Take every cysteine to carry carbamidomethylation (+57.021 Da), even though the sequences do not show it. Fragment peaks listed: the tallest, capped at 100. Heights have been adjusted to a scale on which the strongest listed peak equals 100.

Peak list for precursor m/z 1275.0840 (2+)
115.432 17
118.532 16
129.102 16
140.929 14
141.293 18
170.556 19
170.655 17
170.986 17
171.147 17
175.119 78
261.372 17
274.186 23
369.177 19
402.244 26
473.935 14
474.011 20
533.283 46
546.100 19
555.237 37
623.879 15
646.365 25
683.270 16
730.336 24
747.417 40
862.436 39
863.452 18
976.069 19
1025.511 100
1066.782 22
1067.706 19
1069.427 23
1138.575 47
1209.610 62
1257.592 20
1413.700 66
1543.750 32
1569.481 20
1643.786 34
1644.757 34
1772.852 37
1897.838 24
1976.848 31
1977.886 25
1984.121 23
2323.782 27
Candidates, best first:
#1 ADGETVGM(+15.99)ETEGFAIYDTLMQVR, confident, 99%
Mods: oxidation on M8
Elemental formula: C108H169N27O40S2
Source protein: ATP-dependent Clp protease proteolytic subunit (AXG93_1433s1320, A0A176WA01)
Protein's organism: Marchantia polymorpha
Order not fixed by the main ion series: A1-M8, T10-E11, G12-F13
Peaks accounted for: 175.119: y(1), 274.186: y(2), 402.244: y(3), 533.283: y(4), 555.237: b(6)-H2O, 646.365: y(5), 747.417: y(6), 862.436: y(7), 1025.511: y(8), 1138.575: y(9), 1209.610: y(10), 1413.700: y(12), 1643.786: y(14), 1772.852: y(15)

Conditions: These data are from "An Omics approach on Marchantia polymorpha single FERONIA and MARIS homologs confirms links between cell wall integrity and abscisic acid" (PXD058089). Origin (species): Marchantia polymorpha. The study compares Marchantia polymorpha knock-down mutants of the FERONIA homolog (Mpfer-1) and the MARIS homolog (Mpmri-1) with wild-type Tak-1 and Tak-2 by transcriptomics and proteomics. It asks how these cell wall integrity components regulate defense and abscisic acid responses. Sample conditions: run type: fraction series; material: thallus with rhizoids; pooled conditions: Tak-1, Tak-2, Mpfer-1, Mpmri-1; extract: strong cation exchange fractionation; fraction: SCX fraction 5. Proteins were cut into peptides with trypsin. Acquired on Q Exactive Plus with HCD.